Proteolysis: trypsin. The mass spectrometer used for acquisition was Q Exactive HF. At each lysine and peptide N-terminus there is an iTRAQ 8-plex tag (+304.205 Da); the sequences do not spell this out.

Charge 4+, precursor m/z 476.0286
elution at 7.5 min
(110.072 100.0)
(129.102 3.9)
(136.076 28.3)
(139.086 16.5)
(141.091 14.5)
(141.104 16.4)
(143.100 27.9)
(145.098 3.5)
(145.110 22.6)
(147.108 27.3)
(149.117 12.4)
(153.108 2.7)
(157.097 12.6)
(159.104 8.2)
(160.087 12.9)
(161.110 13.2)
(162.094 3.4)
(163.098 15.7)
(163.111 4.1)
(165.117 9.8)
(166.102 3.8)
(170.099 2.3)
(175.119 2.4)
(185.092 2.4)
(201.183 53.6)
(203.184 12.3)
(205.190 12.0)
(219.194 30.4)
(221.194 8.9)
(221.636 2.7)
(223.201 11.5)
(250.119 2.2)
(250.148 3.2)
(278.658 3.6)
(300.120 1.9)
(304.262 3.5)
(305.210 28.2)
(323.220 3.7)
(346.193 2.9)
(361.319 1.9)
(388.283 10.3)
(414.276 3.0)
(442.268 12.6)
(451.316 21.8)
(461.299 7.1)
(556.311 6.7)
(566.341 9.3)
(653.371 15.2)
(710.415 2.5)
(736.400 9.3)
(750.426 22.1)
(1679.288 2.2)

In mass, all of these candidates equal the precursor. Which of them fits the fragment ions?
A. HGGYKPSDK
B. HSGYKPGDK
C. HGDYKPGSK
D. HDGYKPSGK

A fits best.

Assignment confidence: very high
Annotated peaks: 451.32: y1 | 566.34: y2 | 653.37: y3 | 750.43: y4 | 442.27: b1 | 221.64: b1(2+) | 250.15: b2(2+) | 556.31: b3 | 278.66: b3(2+) | 414.28: a1 | 110.07: imm(H) | 136.08: imm(Y) | 305.21: whole tag